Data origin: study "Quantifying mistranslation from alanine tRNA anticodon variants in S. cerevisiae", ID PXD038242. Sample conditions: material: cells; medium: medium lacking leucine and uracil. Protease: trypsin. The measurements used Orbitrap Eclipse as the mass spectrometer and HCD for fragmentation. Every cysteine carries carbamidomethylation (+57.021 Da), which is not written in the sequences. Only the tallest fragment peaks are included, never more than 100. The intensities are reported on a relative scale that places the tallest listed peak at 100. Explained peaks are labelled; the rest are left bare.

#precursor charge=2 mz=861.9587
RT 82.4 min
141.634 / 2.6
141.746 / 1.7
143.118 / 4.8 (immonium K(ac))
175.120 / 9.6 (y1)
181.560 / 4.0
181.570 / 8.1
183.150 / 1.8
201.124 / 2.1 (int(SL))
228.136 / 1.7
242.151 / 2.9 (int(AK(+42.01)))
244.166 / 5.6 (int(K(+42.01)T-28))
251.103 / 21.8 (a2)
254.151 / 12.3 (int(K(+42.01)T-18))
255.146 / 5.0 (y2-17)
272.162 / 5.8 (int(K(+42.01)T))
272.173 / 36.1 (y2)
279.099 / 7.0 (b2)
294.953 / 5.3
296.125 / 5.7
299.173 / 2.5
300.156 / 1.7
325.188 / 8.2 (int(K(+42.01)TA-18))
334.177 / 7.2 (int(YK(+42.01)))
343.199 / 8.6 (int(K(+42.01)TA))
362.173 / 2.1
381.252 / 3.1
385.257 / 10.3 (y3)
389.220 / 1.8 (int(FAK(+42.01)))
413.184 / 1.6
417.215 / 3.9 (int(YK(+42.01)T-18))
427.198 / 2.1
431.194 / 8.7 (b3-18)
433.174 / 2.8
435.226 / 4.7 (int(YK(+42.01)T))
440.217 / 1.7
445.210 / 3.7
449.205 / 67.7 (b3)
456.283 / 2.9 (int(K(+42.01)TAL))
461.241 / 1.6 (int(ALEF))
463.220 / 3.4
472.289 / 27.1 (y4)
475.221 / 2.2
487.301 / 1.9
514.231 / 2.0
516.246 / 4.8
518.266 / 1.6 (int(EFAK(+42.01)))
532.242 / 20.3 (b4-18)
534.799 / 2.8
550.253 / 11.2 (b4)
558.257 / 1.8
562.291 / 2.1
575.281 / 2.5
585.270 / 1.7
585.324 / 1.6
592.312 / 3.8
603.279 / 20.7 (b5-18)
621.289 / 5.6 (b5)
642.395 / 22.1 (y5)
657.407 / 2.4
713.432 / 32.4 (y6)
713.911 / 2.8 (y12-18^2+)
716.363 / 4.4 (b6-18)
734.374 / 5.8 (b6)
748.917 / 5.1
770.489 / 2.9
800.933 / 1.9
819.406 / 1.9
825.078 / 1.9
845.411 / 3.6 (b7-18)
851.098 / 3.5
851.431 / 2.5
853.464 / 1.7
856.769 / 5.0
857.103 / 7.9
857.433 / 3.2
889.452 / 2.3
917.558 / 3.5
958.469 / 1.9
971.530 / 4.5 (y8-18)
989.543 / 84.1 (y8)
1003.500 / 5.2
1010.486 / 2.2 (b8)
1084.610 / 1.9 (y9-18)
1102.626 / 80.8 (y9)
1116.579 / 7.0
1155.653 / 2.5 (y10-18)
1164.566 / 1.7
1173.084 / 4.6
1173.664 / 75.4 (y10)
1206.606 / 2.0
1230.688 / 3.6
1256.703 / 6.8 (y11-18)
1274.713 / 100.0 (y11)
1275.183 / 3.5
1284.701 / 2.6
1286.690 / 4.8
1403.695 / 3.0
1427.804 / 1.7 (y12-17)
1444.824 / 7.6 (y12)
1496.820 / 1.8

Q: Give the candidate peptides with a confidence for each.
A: DYK(+42.01)TALEFAK(+42.01)SLPR - 90%

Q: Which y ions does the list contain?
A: y1, y2, y3, y4, y5, y6, y8, y9, y10, y11 and y12.

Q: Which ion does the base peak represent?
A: At m/z 1274.713 the ion is y11, which denotes the last 11 residues (TALEFAKSLPR), charge 1+.

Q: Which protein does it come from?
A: Inosine-5'-monophosphate dehydrogenase 3 (IMD3, P50095), residues 6 to 19.

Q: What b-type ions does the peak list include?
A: b2, b3, b4, b5, b6 and b8.